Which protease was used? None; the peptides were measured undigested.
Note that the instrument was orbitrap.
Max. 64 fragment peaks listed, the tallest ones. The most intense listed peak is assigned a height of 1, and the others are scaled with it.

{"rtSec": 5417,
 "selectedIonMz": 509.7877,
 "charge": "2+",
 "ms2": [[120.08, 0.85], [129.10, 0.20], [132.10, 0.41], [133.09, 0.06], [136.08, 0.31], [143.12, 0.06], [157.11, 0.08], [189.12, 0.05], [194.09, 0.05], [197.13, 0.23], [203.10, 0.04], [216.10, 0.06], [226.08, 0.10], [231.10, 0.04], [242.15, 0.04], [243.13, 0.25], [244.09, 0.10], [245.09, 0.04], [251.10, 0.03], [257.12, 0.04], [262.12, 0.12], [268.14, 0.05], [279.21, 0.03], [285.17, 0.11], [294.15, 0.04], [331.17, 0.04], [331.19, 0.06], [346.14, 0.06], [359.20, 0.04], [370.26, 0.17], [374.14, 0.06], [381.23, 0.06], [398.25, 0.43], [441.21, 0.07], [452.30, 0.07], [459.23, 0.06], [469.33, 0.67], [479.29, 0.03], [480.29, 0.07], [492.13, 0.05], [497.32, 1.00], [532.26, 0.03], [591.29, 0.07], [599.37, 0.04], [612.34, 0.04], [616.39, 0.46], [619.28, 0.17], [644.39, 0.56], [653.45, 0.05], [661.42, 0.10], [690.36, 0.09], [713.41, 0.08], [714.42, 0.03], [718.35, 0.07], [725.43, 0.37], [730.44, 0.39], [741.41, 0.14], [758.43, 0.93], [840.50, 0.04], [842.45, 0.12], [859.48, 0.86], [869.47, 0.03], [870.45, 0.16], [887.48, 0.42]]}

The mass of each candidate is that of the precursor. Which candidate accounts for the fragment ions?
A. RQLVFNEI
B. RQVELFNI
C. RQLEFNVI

Answer: A

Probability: 99%
Fragment matches:
m/z 132.10: y1
m/z 285.17: b2
m/z 398.25: b3
m/z 497.32: b4
m/z 644.39: b5
m/z 758.43: b6
m/z 887.48: b7
m/z 243.13: y2-H2O
m/z 268.14: b2-NH3
m/z 381.23: b3-NH3
m/z 480.29: b4-NH3
m/z 741.41: b6-NH3
m/z 869.47: b7-H2O
m/z 870.45: b7-NH3
m/z 370.26: a3
m/z 469.33: a4
m/z 616.39: a5
m/z 730.44: a6
m/z 859.48: a7
m/z 216.10: int. NE-CO
m/z 226.08: int. NE-H2O
m/z 242.15: int. QL
m/z 244.09: int. NE
m/z 262.12: int. FN
m/z 120.08: immonium F